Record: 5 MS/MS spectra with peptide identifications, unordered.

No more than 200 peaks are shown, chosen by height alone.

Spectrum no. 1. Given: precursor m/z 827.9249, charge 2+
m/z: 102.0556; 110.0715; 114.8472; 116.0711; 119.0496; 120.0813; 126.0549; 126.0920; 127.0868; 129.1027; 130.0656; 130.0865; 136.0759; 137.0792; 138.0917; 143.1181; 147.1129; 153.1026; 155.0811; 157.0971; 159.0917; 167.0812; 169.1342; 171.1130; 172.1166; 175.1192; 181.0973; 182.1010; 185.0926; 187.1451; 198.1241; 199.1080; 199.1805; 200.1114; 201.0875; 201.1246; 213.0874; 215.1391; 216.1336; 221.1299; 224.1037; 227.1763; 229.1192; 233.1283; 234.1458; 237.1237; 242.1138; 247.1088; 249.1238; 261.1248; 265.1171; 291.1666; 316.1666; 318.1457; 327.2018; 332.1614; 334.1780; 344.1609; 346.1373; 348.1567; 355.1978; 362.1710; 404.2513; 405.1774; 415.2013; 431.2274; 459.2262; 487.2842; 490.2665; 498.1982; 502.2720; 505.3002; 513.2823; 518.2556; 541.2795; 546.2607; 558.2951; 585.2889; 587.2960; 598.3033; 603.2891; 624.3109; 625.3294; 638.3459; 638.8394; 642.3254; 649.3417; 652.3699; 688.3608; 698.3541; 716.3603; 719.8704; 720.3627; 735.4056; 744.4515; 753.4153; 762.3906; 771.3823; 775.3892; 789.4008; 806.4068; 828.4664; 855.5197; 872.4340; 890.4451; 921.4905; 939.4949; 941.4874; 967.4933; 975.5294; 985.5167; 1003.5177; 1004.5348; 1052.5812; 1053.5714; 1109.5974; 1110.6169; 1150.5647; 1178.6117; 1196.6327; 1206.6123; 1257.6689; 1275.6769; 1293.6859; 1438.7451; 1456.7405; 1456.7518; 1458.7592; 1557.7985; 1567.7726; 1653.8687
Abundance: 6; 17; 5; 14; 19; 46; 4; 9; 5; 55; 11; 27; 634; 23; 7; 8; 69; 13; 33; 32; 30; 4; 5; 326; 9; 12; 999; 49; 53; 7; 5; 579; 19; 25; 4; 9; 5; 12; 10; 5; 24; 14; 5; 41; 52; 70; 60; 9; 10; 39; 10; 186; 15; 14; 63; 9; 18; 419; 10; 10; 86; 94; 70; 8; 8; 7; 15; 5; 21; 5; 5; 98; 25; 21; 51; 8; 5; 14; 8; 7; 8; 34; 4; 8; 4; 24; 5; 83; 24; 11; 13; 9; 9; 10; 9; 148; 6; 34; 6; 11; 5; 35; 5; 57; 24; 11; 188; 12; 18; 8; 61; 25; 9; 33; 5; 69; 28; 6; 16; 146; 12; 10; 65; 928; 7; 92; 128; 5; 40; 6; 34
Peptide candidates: {"M(+15.99)TIPSPNMLFFRGK": "highly likely, 90%"}
Mods: oxidation on M1
Formula: C75H119N19O19S2
Error: -1.1 ppm
Share of listed intensity explained: 28%
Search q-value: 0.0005
Source protein: Uncharacterized protein YxjG (yxjG, P42318)
Fragment matches: imm F 120.0813, y1-H2O 129.1027, y1-NH3 130.0865, y1 147.1129, b2-CH4SO 185.0926, a3 334.1780, b3-H2O 344.1609, b3 362.1710, b4 459.2262, b5 546.2607, y11-H2O^2 638.3459, y11-NH3^2 638.8394, y9 1109.5974, y10-H2O 1178.6117, y10 1196.6327, y11-H2O 1275.6769, y11 1293.6859

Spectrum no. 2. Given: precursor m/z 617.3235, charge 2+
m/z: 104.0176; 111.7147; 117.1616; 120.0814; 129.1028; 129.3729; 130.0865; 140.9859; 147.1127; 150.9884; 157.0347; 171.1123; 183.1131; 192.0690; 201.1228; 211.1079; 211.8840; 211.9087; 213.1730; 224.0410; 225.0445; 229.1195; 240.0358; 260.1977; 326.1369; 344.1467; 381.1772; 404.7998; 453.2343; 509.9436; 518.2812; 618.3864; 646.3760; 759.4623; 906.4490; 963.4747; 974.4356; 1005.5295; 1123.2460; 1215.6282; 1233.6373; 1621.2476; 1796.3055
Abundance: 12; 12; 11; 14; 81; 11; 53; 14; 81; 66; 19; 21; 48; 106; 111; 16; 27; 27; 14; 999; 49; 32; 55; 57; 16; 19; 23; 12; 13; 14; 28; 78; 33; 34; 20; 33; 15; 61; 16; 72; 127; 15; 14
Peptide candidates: {"EVDMLKEELK": "almost certain, 99%"}
Mods: none
Formula: C53H92N12O19S
Error: +0.2 ppm
Share of listed intensity explained: 30%
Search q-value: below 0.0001
Source protein: DNA-directed RNA polymerase subunit beta' (rpoC, P37871)
Fragment matches: y1-H2O 129.1028, y1-NH3 130.0865, y1 147.1127, a2 201.1228, b2-H2O 211.1079, b2 229.1195, y2 260.1977, b3-H2O 326.1369, b3 344.1467, y4 518.2812, y5 646.3760, y6 759.4623, b8 974.4356, y8 1005.5295, p 1233.6373

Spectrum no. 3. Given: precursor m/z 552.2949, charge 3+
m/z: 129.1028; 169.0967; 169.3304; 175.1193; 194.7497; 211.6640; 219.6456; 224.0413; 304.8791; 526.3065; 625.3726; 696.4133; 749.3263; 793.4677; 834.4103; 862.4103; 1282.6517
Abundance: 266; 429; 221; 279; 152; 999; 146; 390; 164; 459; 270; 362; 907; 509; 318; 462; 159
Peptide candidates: {"RMSESTGLPAVTIHR": "highly likely, 90%"}
Mods: none
Formula: C69H119N23O22S
Error: +0.5 ppm
Share of listed intensity explained: 62%
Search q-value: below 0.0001
Source protein: ATP-dependent RecD2 DNA helicase (recD2, O34481)
Fragment matches: internal PA 169.0967, y1 175.1193, y4 526.3065, y5 625.3726, y6 696.4133, b7 749.3263, y7 793.4677, a8 834.4103, b8 862.4103

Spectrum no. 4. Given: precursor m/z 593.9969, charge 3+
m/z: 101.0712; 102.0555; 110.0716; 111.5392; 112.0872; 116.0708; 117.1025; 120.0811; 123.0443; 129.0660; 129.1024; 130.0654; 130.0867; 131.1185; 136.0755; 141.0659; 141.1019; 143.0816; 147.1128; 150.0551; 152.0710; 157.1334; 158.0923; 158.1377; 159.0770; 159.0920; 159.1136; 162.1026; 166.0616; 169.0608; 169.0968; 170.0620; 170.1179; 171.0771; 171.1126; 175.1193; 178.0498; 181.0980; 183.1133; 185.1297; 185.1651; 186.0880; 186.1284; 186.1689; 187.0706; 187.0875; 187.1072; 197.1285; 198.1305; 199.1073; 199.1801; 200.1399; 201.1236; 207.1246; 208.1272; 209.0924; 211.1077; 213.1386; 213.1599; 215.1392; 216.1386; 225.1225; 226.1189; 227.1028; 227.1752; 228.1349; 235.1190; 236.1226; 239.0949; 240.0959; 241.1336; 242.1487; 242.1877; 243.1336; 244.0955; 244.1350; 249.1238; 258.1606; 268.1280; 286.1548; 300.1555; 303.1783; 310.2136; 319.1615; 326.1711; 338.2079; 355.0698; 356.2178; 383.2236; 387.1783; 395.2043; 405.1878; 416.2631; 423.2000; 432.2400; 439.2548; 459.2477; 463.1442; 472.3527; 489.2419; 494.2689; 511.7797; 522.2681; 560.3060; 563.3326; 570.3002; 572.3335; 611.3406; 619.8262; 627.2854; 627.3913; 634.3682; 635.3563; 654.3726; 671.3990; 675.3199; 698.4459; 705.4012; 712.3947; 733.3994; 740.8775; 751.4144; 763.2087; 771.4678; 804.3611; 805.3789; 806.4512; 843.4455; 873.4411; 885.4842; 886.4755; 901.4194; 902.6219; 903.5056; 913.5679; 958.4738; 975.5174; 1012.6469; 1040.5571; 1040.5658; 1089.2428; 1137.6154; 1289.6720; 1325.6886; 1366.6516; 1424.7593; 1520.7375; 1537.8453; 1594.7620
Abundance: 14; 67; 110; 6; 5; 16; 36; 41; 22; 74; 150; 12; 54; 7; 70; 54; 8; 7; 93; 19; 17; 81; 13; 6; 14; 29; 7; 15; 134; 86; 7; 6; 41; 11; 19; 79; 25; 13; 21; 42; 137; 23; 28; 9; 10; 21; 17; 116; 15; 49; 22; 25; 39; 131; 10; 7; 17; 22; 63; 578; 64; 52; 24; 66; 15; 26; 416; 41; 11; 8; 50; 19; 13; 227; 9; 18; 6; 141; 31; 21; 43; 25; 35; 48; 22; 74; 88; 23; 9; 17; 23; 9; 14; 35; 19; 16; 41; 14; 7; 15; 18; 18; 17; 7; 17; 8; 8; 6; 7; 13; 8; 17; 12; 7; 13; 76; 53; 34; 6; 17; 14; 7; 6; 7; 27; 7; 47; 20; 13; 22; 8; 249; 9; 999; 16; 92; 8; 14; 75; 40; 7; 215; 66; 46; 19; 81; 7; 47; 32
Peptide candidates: {"EIIVSTPHPTAAFVAAR": "almost certain, 99%"}
Mods: none
Formula: C81H130N22O23
Error: +0.5 ppm
Share of listed intensity explained: 54%
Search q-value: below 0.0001
Source protein: Iron-sulfur cluster carrier protein (salA, P50863)
Fragment matches: a1 102.0555, imm H 110.0716, imm R-NH3 112.0872, imm F 120.0811, internal AA 143.0816, y1-NH3 158.0923, internal VS-CO 159.1136, internal VS-H2O 169.0968, internal VA 171.1126, y1 175.1193, internal TP-H2O 181.0980, internal IV-CO 185.1651, internal IV-CO M+1 186.1689, internal VS 187.1072, internal TP 199.1073, internal II-CO 199.1801, internal PH-CO 207.1246, internal PH-CO M+1 208.1272, internal IV 213.1599, a2 215.1392, b2-H2O 225.1225, internal II 227.1752, internal PH 235.1190, internal PH M+1 236.1226, internal VAA 242.1487, b2 243.1336, b2 M+1 244.1350, b3-H2O 338.2079, b3 356.2178, y4 416.2631, internal STPH 423.2000, y10-H2O^2 511.7797, y11-H2O^2 560.3060, y5 563.3326, y12^2 619.8262, y6 634.3682, y7 705.4012, y8 806.4512, y9-H2O 885.4842, y9-NH3 886.4755, y9 903.5056, y10 1040.5658, y11 1137.6154, y13 1325.6886, y14 1424.7593, y15 1537.8453

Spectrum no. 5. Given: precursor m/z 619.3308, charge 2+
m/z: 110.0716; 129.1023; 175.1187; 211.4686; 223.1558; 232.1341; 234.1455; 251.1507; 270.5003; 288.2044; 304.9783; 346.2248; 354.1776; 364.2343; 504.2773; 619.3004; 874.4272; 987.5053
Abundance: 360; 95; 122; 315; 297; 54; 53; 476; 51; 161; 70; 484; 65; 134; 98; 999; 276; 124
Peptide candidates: {"HILEQLAEER": "highly likely, 90%"}
Mods: none
Formula: C53H88N16O18
Error: +0.6 ppm
Share of listed intensity explained: 54%
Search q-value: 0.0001
Fragment matches: imm H 110.0716, y1 175.1187, a2 223.1558, b2 251.1507, b3-H2O 346.2248, b3 364.2343, y7 874.4272, y8 987.5053

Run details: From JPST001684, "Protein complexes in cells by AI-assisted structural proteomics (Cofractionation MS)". The origin of the sample is Bacillus subtilis subsp. subtilis str. 168. The study maps protein–protein interactions in Bacillus subtilis by combining in-cell crosslinking MS, co-fractionation MS and AlphaFold-Multimer structure prediction. In this co-fractionation dataset, lysates of cells crosslinked in vivo with DSSO and of untreated cells (three replicates each) were separated by size exclusion chromatography and fractions analysed by label-free LC-MS/MS to compare co-elution profiles. Proteolysis: trypsin. Data acquired on Q Exactive.